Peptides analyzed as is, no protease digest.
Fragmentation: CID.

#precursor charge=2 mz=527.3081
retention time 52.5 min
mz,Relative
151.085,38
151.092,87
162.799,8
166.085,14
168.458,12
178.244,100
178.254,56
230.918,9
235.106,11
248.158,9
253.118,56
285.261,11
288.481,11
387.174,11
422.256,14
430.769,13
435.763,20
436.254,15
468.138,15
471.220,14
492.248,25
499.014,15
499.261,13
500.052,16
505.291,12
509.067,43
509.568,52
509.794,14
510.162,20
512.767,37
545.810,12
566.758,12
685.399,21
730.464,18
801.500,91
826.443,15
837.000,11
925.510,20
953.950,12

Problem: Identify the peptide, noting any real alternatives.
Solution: KVKNLFASF
Chance of being right: 99%

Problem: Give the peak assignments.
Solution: 166.085 (y1), 235.106 (y2-H2O), 253.118 (y2), 435.763 (b8-H2O^2+), 436.254 (b8-NH3^2+), 471.220 (y4), 730.464 (b6), 801.500 (b7), 826.443 (y7), 925.510 (y8)

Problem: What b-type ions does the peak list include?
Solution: b6 and b7.

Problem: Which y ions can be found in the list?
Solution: y1, y2, y4, y7 and y8.